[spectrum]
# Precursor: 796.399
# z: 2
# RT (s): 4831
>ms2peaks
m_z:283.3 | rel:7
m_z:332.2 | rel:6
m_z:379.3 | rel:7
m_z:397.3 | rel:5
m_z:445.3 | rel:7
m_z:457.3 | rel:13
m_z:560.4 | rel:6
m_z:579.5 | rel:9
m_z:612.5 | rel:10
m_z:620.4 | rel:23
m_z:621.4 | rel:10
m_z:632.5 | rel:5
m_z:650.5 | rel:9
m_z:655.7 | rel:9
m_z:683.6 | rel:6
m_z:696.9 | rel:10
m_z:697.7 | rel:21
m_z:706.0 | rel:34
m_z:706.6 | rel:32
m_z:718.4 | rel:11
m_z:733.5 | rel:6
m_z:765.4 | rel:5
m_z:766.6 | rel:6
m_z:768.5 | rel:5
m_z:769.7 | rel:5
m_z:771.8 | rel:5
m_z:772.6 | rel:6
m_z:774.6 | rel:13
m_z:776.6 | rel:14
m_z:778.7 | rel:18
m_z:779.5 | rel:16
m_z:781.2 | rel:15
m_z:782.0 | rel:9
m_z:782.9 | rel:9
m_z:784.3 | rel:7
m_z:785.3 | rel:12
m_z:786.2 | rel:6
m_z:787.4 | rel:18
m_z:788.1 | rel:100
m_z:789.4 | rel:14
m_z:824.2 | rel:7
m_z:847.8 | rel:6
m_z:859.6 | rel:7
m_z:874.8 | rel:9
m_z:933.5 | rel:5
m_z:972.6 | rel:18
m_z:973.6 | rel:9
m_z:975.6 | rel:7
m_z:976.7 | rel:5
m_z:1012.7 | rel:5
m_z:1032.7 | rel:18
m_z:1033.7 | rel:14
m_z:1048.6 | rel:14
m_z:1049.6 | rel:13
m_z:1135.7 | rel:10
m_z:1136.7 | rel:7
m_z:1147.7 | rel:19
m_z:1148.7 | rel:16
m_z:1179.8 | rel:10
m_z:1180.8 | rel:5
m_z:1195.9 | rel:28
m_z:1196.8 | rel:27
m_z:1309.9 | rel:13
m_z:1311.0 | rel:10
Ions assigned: {"283.3": "y2", "397.3": "y3", "718.4": "y6", "975.6": "y8", "1032.7": "y9", "1179.8": "y10", "560.4": "b5", "874.8": "b8", "1195.9": "b11", "1309.9": "b12", "655.7": "b12++", "706.0": "b13++", "379.3": "y3-H2O", "772.6": "y7-NH3", "787.4": "precursor-H2O++", "976.7": "y8 isotope", "1033.7": "y9 isotope", "1180.8": "y10 isotope", "1311.0": "b12 isotope"}
Best hit: LADLFGWAHLANTY (99%)
PTMs: none
Molecular formula: C76H106N18O20
Theoretical neutral mass: 1590.7831 Da
Intensity explained: 27%
Bonds covered: 7 of 13
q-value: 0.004
Protein: Gamma-adducin (Add3, Q9QYB5)
Position in protein: 147-160
Taxon: Mus musculus
Precursor neutral mass: 1590.783 Da
Peptide ends: one end was not made by the enzyme

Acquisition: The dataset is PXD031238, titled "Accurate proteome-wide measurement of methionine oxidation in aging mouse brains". This sample is of Mus musculus origin. Sample details: strain: C57BL/6; material: brain cortex. The peptides result from digestion with trypsin. Instrument used: Orbitrap Fusion Lumos. Fragmentation used: CID. Low-resolution MS/MS; allow 0.5 m/z on fragment masses.